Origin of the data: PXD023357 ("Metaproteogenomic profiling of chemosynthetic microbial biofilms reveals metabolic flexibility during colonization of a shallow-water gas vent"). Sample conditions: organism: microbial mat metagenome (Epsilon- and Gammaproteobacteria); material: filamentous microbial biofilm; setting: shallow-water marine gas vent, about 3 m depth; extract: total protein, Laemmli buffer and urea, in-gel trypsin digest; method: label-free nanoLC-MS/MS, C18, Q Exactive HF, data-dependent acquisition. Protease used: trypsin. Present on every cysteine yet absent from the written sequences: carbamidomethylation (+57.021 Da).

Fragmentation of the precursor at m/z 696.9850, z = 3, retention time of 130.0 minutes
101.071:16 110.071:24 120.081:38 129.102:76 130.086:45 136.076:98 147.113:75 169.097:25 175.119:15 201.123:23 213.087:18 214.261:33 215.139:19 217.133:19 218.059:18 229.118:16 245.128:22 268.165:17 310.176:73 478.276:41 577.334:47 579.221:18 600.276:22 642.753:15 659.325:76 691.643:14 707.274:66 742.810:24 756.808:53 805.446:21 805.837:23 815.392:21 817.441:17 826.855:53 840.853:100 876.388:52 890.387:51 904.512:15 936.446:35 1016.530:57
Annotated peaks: [(147.113, "y1"), (310.176, "y2"), (577.334, "y5"), (805.446, "y7"), (904.512, "y8"), (815.392, "y14²⁺"), (936.446, "y16²⁺"), (218.059, "b2"), (129.102, "y1-H2O"), (130.086, "y1-NH3"), (268.165, "int(VPA)"), (101.071, "imm Q"), (136.076, "imm Y")]
Proposed sequence: GCNQSEVVCLVEVPAVYK, carrying a calcium ion in place of two protons (+37.947 Da) at an undetermined site 0.40